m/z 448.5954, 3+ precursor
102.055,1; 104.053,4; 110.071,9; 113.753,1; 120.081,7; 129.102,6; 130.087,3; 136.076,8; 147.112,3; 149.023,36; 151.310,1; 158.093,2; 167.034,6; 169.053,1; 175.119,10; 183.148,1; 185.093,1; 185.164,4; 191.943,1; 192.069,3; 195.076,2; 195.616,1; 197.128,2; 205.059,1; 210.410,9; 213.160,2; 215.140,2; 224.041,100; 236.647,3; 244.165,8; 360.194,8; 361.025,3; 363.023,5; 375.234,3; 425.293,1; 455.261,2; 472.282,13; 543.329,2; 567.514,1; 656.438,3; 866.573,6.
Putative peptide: LVM(ox)LLTNAPSIR
Confidence: near certain
Next best: n/a
Modified residues: oxidation on M3; Formula: C59H106N16O17S; Calculated mass: 1342.7643 Da; Mass error: +0.1 ppm; Explained intensity: 18%; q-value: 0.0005; From protein: Lysine--tRNA ligase (lysS, P37477); Observed mass: 1342.764 Da
Peak assignments: 104.05 -> imm. M, 158.09 -> y_1-NH3, 175.12 -> y_1, 185.16 -> a_2, 213.16 -> b_2, 236.65 -> y_4++, 360.19 -> b_3, 375.23 -> y_3, 472.28 -> y_4, 543.33 -> y_5

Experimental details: The sample was prepared from Bacillus subtilis subsp. subtilis str. 168. Conditions of this sample: strain: 168. For digestion, trypsin was used. Analysis was carried out on Q Exactive.